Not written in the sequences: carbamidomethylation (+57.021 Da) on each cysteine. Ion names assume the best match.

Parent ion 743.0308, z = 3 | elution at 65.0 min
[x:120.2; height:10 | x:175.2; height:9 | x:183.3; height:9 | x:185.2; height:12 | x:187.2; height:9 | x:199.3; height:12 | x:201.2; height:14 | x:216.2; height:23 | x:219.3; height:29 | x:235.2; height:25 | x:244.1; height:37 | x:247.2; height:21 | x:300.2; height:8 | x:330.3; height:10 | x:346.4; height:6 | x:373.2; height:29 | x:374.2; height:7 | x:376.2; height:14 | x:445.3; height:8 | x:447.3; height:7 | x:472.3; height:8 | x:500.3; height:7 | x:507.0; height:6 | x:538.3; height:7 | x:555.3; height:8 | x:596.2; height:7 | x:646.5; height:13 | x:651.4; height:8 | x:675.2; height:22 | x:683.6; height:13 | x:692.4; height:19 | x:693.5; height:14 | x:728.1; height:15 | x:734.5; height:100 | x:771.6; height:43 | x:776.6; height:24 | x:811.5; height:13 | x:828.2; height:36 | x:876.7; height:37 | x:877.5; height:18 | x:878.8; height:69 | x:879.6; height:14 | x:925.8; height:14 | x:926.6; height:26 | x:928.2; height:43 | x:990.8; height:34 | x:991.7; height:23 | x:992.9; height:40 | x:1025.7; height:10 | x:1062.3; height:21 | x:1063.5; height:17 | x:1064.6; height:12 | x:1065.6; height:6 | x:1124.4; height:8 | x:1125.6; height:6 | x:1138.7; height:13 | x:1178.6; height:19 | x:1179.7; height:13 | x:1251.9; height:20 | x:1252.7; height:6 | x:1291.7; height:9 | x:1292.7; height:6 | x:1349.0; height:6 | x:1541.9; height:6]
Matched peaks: 175.2 [y1], 692.4 [y5], 1063.5 [y8], 1178.6 [y9], 1291.7 [y10], 646.5 [y10^2], 728.1 [y11^2], 1541.9 [y12], 771.6 [y12^2], 828.2 [y13^2], 878.8 [y14^2], 928.2 [y15^2], 992.9 [y16^2], 244.1 [b2], 373.2 [b3], 187.2 [b3^2], 472.3 [b4], 555.3 [b5-H2O], 374.2 [b3 isotope], 1064.6 [y8 isotope], 1179.7 [y9 isotope], 1292.7 [y10 isotope]
Top candidate: NEEVTISYIDEELPYKER
Probability: 99%
Molecular formula: C98H151N23O36; Mass error: +0.6 ppm; Share of listed intensity explained: 40%; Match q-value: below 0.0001; Measured neutral mass: 2226.071 Da

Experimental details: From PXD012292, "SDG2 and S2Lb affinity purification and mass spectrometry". Sample organism: Arabidopsis thaliana. Experimental condition: material: seedlings; time: 10 days old. The proteins had been digested by trypsin. Measured on Orbitrap Fusion. Fragments were measured at unit resolution, so match them within 0.5 m/z.